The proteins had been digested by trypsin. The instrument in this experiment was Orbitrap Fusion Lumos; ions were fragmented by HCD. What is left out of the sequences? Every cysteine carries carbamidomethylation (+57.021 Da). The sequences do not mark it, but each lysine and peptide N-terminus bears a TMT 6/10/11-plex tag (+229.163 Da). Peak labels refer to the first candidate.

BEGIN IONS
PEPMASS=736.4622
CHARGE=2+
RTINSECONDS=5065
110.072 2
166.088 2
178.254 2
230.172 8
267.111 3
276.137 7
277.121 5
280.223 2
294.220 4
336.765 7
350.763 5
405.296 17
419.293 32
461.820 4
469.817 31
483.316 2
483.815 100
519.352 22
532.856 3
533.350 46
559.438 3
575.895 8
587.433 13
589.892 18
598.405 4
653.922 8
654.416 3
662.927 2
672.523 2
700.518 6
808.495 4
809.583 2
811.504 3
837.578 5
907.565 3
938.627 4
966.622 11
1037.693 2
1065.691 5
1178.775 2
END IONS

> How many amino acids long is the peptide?
8 residues.

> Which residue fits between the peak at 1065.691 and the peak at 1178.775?
The interval measures 113.084 and matches leucine or isoleucine (L/I), residue mass 113.084.

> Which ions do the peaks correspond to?
b_4²⁺ (483.815); b_5²⁺ (533.350); b_6²⁺ (589.892); b_1 (587.433); b_4 (966.622); tag ion (230.172); b_7²⁺ (653.922); y_2-H2O (276.137); b_2 (700.518); b_5 (1065.691); y_2-NH3 (277.121); b_3 (837.578); a_4 (938.627); a_1 (559.438); internal-HE (267.111); a_5 (1037.693); a_2 (672.523); imm H (110.072); a_3 (809.583); b_6 (1178.775); y_1 (166.088)

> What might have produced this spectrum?
- KIHEVLQF, probability 99%

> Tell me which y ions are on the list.
y1.

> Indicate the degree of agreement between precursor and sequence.
Taking 736.4555 as the calculated m/z, the error equals +9.1 ppm.

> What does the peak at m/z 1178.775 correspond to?
The m/z 1178.775 peak is b_6, meaning the first 6 residues (KIHEVL), charge 1+.